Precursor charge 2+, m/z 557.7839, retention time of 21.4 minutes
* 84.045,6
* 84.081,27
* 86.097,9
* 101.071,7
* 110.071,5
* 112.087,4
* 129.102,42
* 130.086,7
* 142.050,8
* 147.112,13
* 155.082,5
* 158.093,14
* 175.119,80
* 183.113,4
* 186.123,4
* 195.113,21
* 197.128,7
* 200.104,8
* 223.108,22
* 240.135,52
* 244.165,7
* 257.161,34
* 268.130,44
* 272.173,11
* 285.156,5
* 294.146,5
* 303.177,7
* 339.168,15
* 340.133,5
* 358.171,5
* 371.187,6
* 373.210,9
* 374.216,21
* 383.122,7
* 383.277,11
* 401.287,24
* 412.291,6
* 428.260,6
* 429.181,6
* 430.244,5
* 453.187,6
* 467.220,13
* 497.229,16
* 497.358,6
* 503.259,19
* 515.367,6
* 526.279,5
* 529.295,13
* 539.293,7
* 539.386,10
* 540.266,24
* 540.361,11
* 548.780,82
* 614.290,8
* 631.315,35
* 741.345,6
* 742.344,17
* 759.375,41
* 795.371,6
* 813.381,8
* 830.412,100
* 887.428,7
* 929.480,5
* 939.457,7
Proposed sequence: [Carbamidomethyl]-QVAQQEAQR (0.70) or something else (0.30)
Interpreted peaks:
- 175.119: y1
- 303.177: y2
- 374.216: y3
- 503.259: y4
- 631.315: y5
- 759.375: y6
- 830.412: y7
- 929.480: y8
- 285.156: b2
- 614.290: y5-NH3
- 742.344: y6-NH3
- 371.187: y6-H2O²⁺
- 813.381: y7-NH3
- 268.130: b2-NH3
- 339.168: b3-NH3
- 467.220: b4-NH3
- 158.093: a1
- 257.161: a2
- 548.780: p-H2O²⁺
- 200.104: AQ internal
- 84.045: Imm-E-H2O
- 101.071: Imm-Q
- 112.087: Imm-R-NH3

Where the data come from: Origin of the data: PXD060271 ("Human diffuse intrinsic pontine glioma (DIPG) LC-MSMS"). Species: Homo sapiens. Experimental condition: material: cells; extract: anti-Flag immunoprecipitation. The protease here was trypsin. Instrument: Q Exactive HF (fragmentation by HCD).